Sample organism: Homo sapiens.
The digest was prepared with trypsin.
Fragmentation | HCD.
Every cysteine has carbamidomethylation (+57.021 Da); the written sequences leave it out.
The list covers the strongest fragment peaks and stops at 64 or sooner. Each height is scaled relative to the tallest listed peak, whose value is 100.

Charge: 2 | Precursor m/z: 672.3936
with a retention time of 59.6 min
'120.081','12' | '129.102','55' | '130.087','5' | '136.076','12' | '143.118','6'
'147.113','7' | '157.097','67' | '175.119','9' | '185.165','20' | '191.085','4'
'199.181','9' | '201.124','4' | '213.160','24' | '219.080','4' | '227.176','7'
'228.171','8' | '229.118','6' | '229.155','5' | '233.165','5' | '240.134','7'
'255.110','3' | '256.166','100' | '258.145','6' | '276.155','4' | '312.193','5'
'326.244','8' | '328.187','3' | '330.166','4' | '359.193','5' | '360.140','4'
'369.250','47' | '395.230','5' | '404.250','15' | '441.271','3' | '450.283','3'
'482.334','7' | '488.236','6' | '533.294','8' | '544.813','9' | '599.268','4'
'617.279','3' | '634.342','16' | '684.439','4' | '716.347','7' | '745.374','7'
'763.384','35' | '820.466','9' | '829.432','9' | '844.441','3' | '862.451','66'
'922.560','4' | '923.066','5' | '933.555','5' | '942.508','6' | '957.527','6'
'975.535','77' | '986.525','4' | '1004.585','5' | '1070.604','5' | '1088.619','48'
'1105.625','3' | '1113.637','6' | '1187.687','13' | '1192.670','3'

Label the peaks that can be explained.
{"y1 +K": 147.11, "y2 +E": 276.16, "y3 +K": 404.25, "y4 +E": 533.29, "y5 +T": 634.34, "y6 +E": 763.38, "y7 +V": 862.45, "y8 +L": 975.54, "y9 +I": 1088.62, "y9++": 544.81, "y10 +V": 1187.69, "b1 +[Carbamyl]-L": 157.10, "b2 +V": 256.17, "b3 +I": 369.25, "b4 +L": 482.33, "y1-NH3": 130.09, "y2-H2O": 258.15, "y6-H2O": 745.37, "y7-H2O": 844.44, "y8-H2O": 957.53, "y9-H2O": 1070.60, "a1": 129.10, "a2": 228.17, "int(VI-CO)": 185.17, "int(IL-CO)": 199.18, "int(VE-CO)": 201.12, "int(VI)": 213.16, "int(IL)": 227.18, "int(VE)": 229.12, "int(VIL)": 326.24, "int(VET)": 330.17, "int(TEK)": 359.19, "int(ETE)": 360.14, "int(ETEK)": 488.24}

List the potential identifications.
[Carbamyl]-LVILVETEKEK
Posterior probability: 99%